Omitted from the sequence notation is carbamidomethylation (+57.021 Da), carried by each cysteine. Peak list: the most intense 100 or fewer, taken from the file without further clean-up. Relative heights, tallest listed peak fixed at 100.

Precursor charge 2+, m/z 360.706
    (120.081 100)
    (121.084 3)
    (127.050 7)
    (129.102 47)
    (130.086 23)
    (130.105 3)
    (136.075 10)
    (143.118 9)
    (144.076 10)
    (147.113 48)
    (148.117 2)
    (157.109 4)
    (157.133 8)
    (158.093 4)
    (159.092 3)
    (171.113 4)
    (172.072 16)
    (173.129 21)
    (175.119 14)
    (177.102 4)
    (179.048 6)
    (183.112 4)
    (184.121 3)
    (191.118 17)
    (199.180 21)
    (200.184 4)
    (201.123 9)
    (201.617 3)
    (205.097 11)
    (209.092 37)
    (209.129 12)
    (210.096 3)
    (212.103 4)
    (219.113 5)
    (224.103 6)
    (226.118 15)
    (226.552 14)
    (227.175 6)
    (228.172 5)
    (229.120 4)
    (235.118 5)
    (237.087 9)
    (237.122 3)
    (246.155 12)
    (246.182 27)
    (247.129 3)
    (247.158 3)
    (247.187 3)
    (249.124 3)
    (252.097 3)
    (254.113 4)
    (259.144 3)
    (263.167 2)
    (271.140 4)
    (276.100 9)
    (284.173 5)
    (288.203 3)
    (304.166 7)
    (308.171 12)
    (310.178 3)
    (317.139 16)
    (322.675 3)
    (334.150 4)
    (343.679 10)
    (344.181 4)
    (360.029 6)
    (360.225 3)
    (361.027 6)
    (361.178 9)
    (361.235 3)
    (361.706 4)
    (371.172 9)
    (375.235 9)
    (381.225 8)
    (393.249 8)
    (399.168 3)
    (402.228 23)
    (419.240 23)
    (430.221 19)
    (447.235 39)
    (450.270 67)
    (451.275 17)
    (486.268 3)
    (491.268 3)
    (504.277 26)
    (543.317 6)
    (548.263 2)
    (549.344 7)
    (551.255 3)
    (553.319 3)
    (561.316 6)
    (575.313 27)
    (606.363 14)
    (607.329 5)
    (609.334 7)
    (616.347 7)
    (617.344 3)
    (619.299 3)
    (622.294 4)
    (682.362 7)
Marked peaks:
* 147.113 = y1+
* 246.182 = y2+
* 393.249 = y3+
* 450.270 = y4+
* 549.344 = y5+
* 606.363 = y6+
* 172.072 = b2+
* 271.140 = b3+
* 129.102 = y1-H2O+
* 130.086 = y1-NH3+
* 228.172 = y2-H2O+
* 254.113 = b3-NH3+
* 144.076 = a2+
* 304.166 = VGF internal
* 120.081 = imm. F
* 121.084 = imm. F iso1
* 130.105 = y1-H2O+ iso1
* 148.117 = y1+ iso1
* 247.187 = y2+ iso1
* 451.275 = y4+ iso1
ID: NGVGFVK
P(correct): 99%
Elemental formula: C33H53N9O9
Share of listed intensity explained: 39%
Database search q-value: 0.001
Organism: Fervidobacterium pennivorans
Measured neutral mass: 719.397 Da
Cleavage: one end was not made by the enzyme
Residues whose order the peaks leave open: none

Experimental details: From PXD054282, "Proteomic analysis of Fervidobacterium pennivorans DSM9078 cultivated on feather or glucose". Derived from Fervidobacterium pennivorans DSM 9078. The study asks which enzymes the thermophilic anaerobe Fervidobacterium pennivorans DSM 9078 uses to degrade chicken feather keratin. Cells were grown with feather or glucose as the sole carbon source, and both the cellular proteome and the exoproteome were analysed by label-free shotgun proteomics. The digest was prepared with trypsin. MS/MS acquired on Orbitrap Exploris 480.